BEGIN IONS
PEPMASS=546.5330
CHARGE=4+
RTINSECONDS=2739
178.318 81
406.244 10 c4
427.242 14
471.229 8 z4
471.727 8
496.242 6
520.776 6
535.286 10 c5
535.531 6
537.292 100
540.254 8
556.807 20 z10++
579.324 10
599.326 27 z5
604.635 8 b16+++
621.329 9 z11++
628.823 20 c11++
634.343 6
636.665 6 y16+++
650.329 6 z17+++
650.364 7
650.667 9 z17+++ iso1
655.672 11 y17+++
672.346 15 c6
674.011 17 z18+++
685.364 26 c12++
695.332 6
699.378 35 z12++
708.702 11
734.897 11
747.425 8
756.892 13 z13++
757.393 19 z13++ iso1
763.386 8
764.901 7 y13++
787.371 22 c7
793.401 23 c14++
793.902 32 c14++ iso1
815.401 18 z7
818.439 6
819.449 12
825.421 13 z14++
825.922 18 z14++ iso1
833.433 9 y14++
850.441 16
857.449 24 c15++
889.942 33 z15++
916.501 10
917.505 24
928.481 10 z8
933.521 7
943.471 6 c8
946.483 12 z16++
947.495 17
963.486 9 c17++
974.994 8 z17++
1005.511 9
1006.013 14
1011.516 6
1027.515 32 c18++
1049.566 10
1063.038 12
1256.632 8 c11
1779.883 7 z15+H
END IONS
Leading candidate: FAGIEHDREAILSEKDPQK
Estimated confidence: near certain, 99%
Other candidates: none in contention
Modifications: none | Molecular formula: C95H151N27O32 | Calculated monoisotopic mass: 2182.1018 Da | Precursor error: +0.5 ppm | Bonds covered: 16 of 18 | Observed mass: 2182.103 Da

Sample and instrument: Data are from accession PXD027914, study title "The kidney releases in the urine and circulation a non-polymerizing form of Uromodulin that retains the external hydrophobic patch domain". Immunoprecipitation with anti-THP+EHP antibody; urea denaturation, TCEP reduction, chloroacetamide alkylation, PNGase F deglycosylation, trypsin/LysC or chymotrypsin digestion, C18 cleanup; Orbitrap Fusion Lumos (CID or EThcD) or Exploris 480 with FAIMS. Cleavage enzyme: trypsin. Fragmentation = EThcD.